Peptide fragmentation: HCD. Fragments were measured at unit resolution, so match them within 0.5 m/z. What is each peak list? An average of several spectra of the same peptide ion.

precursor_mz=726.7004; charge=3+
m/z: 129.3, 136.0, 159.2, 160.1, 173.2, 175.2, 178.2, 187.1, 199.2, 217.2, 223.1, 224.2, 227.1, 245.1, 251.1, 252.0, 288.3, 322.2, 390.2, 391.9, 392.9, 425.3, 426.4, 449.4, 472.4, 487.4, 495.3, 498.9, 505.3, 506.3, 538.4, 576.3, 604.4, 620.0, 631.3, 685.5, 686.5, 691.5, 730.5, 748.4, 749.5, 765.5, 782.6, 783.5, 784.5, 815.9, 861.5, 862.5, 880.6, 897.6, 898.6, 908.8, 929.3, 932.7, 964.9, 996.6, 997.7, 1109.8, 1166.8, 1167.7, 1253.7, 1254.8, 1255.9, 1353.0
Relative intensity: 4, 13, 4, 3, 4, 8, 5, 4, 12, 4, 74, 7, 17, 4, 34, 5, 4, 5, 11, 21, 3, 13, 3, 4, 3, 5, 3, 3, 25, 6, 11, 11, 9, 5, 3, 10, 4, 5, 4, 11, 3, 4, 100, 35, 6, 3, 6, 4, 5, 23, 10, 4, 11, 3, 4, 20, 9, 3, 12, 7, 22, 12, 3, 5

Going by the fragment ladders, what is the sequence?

The precursor ion (m/z 726.7004, charge 3+) has a neutral mass of 2177.079 Da.

The y-ion series, read from the C-terminus, with a start of 19.018 (water plus a proton):
y1 175.2: +156.2 = R
y2 288.3: +113.1 = L/I
y3 425.3: +137.0 = H
y4 538.4: +113.1 = L/I
y5 685.5: +147.1 = F
y6 782.6: +97.1 = P
y7 897.6: +115.0 = D
y8 996.6: +99.0 = V
y9 1109.8: +113.2 = L/I
y10 1166.8: +57.0 = G
y11 1253.7: +86.9 = S
What remains between the final y ion and the whole peptide (MH+)? 924.4 = a gap that this step does not resolve

The b series goes from the N-terminus, and its starting value is a proton (1.007):
b2 251.1: +250.1 = a gap, perhaps C + F, or C + M(+15.99), or H + L/I, or S + Y
b3 322.2: +71.1 = A

Given the precursor mass, the b ion at 322.2 and the y ion at 1253.7 break bonds that are 603.2 apart: a gap that this step does not resolve

These singly charged ions give only part of the sequence: <gap 250.1>A<gap 603.2>SGLVDPFLHLR. I and L are not distinguished.

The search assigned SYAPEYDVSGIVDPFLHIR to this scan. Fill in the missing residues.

Gap 250.1 -> SY (250.095)
Gap 603.2 -> PEYDV (603.254)
The whole peptide comes to 2177.079 Da, against 2177.079 measured.

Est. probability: 0.99
Ions assigned: {"136.0": "imm. Y", "175.2": "y1", "223.1": "a2", "251.1": "b2", "288.3": "y2", "322.2": "b3", "391.9": "y6²⁺", "425.3": "y3", "426.4": "y3 isotope", "449.4": "y7²⁺", "498.9": "y8²⁺", "538.4": "y4", "685.5": "y5", "686.5": "y5 isotope", "765.5": "y6-NH3", "782.6": "y6", "783.5": "y6 isotope", "815.9": "y14²⁺", "897.6": "y7", "898.6": "y7 isotope", "929.3": "y16²⁺", "996.6": "y8", "997.7": "y8 isotope", "1109.8": "y9", "1166.8": "y10", "1167.7": "y10 isotope", "1253.7": "y11", "1254.8": "y11 isotope"}